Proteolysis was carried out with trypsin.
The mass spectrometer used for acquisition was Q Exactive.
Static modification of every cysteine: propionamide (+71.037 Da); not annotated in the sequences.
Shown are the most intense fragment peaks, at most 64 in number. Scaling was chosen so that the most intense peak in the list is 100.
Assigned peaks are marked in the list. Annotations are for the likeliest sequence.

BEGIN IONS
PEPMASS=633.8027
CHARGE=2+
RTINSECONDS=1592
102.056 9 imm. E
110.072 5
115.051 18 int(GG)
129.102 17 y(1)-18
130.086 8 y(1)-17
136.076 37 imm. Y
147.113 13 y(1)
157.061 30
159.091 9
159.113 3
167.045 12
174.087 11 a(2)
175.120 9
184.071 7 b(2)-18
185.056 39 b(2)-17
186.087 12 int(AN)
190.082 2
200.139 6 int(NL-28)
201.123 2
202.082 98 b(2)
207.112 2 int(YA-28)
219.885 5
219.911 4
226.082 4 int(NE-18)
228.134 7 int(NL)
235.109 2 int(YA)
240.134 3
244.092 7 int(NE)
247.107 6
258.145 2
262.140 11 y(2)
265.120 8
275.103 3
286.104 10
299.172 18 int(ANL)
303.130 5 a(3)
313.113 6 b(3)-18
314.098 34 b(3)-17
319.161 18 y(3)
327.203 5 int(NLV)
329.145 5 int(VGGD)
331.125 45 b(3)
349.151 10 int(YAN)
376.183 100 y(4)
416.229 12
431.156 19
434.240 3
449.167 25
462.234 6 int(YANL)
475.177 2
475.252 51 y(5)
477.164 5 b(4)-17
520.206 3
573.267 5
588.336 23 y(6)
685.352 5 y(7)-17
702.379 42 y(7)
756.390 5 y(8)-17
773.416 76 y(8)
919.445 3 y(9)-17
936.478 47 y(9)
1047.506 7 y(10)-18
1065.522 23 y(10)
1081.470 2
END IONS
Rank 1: SNEYANLVGGDK - almost certain, 99%
Chemical formula: C53H83N15O21
Calculated monoisotopic mass: 1265.5888 Da
Share of listed intensity explained: 82%
Observed mass: 1265.591 Da
Stretches of unproven order: S1-N2